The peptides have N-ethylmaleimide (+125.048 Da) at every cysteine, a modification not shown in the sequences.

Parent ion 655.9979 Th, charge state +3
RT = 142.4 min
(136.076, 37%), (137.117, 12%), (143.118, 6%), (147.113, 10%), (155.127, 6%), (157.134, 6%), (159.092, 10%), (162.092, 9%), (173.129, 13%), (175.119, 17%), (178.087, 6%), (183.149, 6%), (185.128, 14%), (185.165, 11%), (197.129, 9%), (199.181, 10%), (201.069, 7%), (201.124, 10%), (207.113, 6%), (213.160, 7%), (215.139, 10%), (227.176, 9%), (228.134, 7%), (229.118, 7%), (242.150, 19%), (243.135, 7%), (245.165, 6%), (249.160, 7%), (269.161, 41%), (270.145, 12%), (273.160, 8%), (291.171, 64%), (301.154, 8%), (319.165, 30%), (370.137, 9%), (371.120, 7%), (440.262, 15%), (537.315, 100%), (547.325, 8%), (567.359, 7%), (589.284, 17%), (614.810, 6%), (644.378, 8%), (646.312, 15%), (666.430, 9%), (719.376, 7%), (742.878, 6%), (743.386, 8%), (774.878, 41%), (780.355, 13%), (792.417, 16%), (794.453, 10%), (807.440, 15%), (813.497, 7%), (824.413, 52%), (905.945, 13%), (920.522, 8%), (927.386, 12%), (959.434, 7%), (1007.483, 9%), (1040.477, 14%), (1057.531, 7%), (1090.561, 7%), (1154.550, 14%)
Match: (ac)-LYVGSLHFNITEDM(ox)LR (85%)
Mods: acetylation on the N-terminus and oxidation on M14
Chemical formula: C88H136N22O27S
Calculated monoisotopic mass: 1964.9666 Da
Bond coverage: 8 of 15
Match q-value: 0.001
Source protein: Caper, isoform A (Caper, Q9VM49)
Taxon: Drosophila melanogaster
Precursor neutral mass: 1964.972 Da
Order taken from the database: G4-L6, N9-I10, T11-L15
Fragment matches:
mz,ion
136.076,imm. Y
175.119,y1
291.171,a2
301.154,b2-H2O
319.165,b2
646.312,y10++
742.878,y13-CH4SO++
743.386,y13-CH4SO++ isotope
774.878,y13++
780.355,y6
792.417,y14-CH4SO++
824.413,y14++
905.945,y15++
1007.483,y8
1090.561,y9-CH4SO
1154.550,y9

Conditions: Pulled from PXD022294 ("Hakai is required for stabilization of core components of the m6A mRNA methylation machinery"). Material from Drosophila melanogaster was analysed. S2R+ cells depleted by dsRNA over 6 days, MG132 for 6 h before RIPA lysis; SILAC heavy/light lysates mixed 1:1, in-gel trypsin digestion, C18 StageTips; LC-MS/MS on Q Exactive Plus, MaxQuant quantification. Sample details: strain: S2R+; material: cells; silac mix: Hakai knockdown (heavy) vs lacZ control knockdown (light), forward. Proteins were subjected to digestion with trypsin. Fragmentation: HCD; instrument: Q Exactive Plus.